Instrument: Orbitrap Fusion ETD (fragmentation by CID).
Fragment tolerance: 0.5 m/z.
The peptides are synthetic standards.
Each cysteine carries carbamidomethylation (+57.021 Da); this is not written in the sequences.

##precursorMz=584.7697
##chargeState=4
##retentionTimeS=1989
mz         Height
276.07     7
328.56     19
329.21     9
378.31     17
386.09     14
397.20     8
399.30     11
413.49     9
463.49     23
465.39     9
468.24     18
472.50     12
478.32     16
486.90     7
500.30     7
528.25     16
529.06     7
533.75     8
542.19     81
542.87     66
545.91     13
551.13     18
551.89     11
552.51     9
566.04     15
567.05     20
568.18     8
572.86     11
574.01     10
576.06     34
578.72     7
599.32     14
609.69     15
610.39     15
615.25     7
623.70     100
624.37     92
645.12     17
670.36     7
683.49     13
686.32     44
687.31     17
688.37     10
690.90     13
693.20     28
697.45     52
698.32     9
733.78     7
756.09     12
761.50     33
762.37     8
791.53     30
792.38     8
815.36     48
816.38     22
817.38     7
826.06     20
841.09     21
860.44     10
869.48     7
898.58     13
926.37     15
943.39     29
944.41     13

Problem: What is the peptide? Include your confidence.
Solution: HEHHDVAEQYFQESMAHLK - firm

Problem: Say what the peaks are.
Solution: 328.56 (b5++); 378.31 (b6++); 386.09 (b3-H2O); 397.20 (y3); 468.24 (y4); 478.32 (b8++); 542.19 (b9++); 545.91 (y9++); 599.32 (y5); 623.70 (b10++); 686.32 (y6); 687.31 (y6 M+1); 697.45 (b11++); 733.78 (y18+++); 756.09 (y12++); 761.50 (b12++); 791.53 (y13++); 815.36 (y7); 816.38 (y7 M+1); 826.06 (b13++); 841.09 (y14++); 860.44 (b14-H2O++); 869.48 (b14++); 898.58 (y15++); 943.39 (y8); 944.41 (y8 M+1)

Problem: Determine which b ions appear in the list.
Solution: b5, b6, b8, b9, b10, b11, b12, b13 and b14.

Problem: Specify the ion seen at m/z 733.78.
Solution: m/z 733.78 corresponds to y18+++, i.e. the last 18 residues (EHHDVAEQYFQESMAHLK), charge 3+.